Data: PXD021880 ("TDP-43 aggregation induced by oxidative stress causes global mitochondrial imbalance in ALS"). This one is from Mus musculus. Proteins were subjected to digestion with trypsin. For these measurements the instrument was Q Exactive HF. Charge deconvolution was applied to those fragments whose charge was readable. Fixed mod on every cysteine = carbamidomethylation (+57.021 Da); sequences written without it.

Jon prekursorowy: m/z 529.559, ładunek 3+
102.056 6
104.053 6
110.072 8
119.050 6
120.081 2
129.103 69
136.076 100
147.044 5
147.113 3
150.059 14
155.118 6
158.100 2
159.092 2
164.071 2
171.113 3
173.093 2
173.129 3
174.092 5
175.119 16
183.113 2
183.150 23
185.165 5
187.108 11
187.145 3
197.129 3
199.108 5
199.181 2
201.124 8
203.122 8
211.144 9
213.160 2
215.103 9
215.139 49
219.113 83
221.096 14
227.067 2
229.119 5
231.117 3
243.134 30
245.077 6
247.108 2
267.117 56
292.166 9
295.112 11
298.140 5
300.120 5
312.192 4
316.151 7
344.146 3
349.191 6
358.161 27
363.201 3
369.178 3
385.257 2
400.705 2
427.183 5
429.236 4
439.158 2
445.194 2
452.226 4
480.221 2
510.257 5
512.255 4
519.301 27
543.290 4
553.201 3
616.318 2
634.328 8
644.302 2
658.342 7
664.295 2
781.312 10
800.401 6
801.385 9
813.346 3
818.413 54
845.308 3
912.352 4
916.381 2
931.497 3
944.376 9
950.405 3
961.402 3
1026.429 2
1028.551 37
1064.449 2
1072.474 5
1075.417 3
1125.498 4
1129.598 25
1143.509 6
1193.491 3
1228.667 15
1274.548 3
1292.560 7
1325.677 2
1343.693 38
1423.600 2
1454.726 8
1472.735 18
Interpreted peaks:
  102.056 E immonium
  104.053 M immonium
  110.072 H immonium
  136.076 Y immonium
  150.059 y1
  221.096 y2
  267.117 a2
  295.112 b2
  349.191 y3
  363.201 int(YKA)
  439.158 int(HGED)
  480.221 int(VENH)
  512.255 y4
  813.346 y7
  950.405 y8
  1064.449 y9
  1075.417 b9
  1193.491 y10
  1274.548 y11-18
  1292.560 y11
  1423.600 y12
Assignment: YMVENHGEDYKAM
Certainty: firm
Bonds covered: 10 of 12; From protein: Nucleolar protein 16 (Nop16, Q9CPT5); Location: 121-133; Taxon: Mus musculus